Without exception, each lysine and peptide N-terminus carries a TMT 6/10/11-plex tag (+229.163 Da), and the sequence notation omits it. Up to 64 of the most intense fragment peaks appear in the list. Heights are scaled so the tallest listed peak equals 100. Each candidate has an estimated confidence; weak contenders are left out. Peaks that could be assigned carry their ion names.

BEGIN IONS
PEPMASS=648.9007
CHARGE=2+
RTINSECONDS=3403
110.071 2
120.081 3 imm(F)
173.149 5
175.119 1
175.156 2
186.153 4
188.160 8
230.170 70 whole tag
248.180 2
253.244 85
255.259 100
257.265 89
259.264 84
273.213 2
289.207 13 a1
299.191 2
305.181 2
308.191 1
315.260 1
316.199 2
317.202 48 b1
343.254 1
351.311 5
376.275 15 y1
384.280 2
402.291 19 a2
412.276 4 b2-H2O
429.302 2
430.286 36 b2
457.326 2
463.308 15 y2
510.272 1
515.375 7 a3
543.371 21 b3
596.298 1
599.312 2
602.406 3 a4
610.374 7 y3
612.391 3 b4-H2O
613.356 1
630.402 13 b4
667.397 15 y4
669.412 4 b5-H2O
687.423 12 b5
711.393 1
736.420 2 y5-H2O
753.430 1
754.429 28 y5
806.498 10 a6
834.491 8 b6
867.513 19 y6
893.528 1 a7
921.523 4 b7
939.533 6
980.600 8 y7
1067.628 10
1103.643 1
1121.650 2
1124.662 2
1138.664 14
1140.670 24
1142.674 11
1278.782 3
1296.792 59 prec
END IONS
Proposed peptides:
  SILSGFSK - 0.50
  SLLSGFSK - 0.50
Measured neutral mass: 1295.787 Da

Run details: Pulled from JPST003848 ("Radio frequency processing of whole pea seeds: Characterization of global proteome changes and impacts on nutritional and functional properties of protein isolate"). The sample originates from Lathyrus oleraceus subsp. oleraceus. Digested with trypsin. MS/MS acquired on Q Exactive.